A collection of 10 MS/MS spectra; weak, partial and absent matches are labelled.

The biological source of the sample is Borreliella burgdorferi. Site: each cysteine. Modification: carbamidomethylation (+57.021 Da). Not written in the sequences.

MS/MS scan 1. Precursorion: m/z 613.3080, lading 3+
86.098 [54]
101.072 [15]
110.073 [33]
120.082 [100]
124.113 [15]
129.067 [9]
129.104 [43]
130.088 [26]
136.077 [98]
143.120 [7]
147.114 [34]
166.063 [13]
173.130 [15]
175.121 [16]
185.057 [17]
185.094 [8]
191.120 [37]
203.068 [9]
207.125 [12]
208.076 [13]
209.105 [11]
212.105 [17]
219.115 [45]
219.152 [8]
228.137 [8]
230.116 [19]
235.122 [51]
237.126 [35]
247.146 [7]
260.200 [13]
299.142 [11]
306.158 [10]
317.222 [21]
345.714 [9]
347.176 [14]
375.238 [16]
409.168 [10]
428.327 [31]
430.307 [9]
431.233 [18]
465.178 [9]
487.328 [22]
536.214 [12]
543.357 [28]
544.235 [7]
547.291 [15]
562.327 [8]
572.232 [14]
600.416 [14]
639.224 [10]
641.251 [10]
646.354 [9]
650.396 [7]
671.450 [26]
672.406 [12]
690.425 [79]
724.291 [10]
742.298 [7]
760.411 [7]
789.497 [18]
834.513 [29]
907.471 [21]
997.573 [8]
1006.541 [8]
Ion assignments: none made
Match: no reliable match
Measured neutral mass: 1836.902 Da

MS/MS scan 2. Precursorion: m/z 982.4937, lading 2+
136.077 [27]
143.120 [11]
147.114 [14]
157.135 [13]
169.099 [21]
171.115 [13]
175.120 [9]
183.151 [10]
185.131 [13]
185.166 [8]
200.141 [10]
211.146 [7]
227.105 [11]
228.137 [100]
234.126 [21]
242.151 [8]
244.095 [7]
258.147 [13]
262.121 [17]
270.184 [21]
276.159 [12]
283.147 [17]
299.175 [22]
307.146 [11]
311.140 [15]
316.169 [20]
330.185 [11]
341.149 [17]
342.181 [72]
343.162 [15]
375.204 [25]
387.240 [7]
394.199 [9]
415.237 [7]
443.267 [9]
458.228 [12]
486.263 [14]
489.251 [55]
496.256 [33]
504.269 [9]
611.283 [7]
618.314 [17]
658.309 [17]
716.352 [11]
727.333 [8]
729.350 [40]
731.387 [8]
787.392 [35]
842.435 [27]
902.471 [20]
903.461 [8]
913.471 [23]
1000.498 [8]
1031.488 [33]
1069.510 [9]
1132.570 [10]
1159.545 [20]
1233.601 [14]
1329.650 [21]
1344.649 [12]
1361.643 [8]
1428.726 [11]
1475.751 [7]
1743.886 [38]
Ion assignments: none made
Match: unidentified
Measured neutral mass: 1962.973 Da

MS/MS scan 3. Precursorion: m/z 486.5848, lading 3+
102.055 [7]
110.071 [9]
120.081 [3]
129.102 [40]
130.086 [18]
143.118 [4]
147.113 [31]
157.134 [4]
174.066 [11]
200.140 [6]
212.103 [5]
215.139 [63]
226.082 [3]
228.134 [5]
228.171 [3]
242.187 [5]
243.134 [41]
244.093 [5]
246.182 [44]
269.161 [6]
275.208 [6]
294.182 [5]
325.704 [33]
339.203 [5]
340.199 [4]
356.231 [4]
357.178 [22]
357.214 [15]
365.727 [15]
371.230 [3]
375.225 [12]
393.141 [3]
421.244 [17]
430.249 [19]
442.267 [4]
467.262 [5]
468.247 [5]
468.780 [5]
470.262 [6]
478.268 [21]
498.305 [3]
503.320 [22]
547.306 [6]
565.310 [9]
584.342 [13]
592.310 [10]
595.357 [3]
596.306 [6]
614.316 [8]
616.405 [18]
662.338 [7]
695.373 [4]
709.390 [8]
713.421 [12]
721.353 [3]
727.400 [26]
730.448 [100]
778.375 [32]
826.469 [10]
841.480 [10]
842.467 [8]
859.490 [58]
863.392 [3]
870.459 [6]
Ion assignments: 147.113 y1, 503.320 y4, 616.405 y5, 730.448 y6, 365.727 y6++, 859.490 y7, 430.249 y7++, 129.102 y1-H2O, 130.086 y1-NH3, 713.421 y6-NH3, 357.214 y6-NH3++, 841.480 y7-H2O, 842.467 y7-NH3, 421.244 y7-H2O++, 200.140 internal-NL-CO, 215.139 internal-IE-CO, 226.082 internal-EN-H2O, 228.134 internal-NL, 242.187 internal-IK, 243.134 internal-IE, 244.093 internal-EN, 357.178 internal-IEN, 470.262 internal-IENL, 102.055 E immonium, 120.081 F immonium
Match: (ac)-FKS(ph)IENLIKDK via the M+1 peak
Assignment confidence: very likely, 95%
Measured neutral mass: 1456.733 Da (M+1 peak)

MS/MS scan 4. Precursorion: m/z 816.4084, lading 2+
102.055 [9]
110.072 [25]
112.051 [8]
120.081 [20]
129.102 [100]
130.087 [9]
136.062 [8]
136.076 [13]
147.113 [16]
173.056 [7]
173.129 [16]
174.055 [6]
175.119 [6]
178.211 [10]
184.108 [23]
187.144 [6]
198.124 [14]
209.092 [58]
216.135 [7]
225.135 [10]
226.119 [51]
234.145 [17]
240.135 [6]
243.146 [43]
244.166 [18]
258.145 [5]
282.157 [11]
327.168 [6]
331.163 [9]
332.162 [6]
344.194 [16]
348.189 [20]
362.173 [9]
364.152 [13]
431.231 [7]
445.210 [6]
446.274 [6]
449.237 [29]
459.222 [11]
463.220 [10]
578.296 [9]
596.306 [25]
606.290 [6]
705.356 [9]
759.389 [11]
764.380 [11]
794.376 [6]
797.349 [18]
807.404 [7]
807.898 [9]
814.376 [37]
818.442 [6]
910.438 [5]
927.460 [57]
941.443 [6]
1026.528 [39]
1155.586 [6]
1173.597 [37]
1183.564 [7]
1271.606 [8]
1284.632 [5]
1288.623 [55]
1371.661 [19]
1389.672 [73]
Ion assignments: none made
Match: no reliable match
Measured neutral mass: 1630.802 Da

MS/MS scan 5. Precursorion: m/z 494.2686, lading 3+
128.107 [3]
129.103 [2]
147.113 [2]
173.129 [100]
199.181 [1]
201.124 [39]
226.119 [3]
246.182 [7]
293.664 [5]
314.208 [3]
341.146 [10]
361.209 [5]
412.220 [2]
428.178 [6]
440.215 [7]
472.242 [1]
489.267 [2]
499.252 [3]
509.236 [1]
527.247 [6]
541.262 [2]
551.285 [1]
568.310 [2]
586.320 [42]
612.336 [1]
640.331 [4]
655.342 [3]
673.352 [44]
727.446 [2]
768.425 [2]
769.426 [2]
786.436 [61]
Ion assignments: none made
Match: unknown
Measured neutral mass: 1479.784 Da

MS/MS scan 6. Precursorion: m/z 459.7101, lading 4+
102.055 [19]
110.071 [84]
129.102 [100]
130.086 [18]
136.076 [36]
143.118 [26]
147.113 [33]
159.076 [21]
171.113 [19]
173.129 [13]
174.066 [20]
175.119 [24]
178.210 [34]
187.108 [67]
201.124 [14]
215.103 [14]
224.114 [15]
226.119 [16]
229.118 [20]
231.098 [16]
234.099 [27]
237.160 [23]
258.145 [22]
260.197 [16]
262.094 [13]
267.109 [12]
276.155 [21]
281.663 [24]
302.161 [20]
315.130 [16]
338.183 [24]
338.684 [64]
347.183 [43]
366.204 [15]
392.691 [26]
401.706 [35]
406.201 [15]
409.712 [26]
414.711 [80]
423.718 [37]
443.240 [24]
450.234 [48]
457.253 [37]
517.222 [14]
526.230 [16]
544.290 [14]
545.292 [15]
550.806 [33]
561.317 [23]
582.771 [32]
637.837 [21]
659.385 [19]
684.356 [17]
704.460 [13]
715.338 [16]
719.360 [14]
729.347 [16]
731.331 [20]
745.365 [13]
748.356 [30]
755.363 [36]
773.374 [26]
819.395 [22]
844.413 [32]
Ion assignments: none made
Match: no reliable match
Measured neutral mass: 1834.811 Da

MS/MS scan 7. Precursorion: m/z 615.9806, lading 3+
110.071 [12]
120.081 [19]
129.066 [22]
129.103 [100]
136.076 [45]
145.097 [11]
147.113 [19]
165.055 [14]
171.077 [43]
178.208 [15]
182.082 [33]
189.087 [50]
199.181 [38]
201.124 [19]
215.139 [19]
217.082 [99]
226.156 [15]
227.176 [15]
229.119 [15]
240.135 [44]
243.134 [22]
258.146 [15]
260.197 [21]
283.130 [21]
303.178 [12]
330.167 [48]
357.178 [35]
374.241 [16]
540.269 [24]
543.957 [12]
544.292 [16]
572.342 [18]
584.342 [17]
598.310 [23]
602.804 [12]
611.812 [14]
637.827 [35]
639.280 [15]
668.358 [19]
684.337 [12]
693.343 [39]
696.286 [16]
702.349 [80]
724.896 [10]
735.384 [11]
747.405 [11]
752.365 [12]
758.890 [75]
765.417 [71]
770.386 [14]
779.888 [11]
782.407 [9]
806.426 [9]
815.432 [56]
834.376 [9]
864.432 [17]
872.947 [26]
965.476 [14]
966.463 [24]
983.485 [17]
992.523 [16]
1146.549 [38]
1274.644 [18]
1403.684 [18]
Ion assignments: none made
Match: unknown
Measured neutral mass: 1844.920 Da

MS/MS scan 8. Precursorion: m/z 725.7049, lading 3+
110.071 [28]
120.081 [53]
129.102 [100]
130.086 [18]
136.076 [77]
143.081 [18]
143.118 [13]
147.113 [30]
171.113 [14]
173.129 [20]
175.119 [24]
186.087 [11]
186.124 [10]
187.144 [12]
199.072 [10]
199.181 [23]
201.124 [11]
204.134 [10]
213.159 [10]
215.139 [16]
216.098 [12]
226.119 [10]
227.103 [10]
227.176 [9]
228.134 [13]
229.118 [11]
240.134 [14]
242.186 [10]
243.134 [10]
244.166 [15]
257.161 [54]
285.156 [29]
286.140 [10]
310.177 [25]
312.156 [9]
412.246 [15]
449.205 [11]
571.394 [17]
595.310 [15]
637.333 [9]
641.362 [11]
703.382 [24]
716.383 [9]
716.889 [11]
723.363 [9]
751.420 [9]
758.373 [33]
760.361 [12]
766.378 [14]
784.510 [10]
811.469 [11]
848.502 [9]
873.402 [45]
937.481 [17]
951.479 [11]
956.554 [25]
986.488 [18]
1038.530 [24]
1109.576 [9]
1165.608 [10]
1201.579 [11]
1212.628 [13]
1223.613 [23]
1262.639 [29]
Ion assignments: none made
Match: no confident match
Measured neutral mass: 2174.093 Da

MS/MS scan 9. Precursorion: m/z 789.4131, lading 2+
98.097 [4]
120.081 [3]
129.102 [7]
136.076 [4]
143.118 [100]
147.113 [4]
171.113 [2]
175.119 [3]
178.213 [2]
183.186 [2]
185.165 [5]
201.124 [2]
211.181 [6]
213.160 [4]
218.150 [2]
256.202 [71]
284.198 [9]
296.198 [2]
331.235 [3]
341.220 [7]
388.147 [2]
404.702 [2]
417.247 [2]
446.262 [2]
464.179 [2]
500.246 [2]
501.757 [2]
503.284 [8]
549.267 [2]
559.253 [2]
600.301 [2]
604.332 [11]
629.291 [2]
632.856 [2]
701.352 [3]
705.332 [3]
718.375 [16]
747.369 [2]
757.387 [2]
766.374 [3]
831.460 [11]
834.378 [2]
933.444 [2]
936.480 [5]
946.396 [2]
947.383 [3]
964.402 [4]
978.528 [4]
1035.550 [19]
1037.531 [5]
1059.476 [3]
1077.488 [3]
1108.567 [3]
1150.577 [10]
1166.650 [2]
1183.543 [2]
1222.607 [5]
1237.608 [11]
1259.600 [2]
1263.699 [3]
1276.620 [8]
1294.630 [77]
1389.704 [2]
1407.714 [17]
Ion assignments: 147.113 y1, 1108.567 y9, 1237.608 y10, 1294.630 y11, 1407.714 y12, 171.113 b1, 284.198 b2, 341.220 b3, 632.856 b11++, 129.102 y1-H2O, 1276.620 y11-H2O, 1389.704 y12-H2O, 143.118 a1, 256.202 a2
Match: (ac)-KIGEILINNLNS(ph)K
Assignment confidence: likely, 65%
Other contenders: K(ac)IGEILINNLNS(ph)K - long shot, 30%
These differ only in where the modification sits.
Measured neutral mass: 1576.812 Da

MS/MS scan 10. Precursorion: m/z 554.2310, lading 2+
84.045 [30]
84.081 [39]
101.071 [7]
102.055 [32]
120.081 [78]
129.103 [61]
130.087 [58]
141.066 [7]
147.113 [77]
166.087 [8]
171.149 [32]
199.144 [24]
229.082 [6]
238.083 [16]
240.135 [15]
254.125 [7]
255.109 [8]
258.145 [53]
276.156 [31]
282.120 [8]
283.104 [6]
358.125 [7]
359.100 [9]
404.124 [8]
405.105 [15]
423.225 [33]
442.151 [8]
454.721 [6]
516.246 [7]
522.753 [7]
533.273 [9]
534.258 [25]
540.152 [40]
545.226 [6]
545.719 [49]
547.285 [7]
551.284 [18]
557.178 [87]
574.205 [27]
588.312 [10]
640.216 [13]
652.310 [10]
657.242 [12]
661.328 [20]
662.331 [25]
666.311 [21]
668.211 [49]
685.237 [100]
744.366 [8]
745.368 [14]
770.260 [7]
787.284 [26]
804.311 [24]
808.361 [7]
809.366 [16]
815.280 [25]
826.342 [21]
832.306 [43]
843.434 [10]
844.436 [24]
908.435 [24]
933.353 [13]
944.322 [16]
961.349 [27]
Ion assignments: 147.113 y1, 276.156 y2, 551.284 y4, 557.178 b4, 832.306 b6, 961.349 b7, 129.103 y1-H2O, 130.087 y1-NH3, 258.145 y2-H2O, 533.273 y4-H2O, 534.258 y4-NH3, 908.435 y7-H3PO4, 454.721 y7-H3PO4++, 540.152 b4-NH3, 640.216 b5-CH4SO, 815.280 b6-NH3, 944.322 b7-NH3, 804.311 a6, 933.353 a7, 545.226 prec-H2O++, 545.719 prec-NH3++, 84.045 E-H2O immonium, 84.081 K-NH3 immonium, 102.055 E immonium
Match: TKS(ph)CM(ox)KEK
Assignment confidence: likely, 75%
Other contenders: T(ph)KSCM(ox)KEK - long shot, 20%
These differ only in where the modification sits.
Measured neutral mass: 1106.447 Da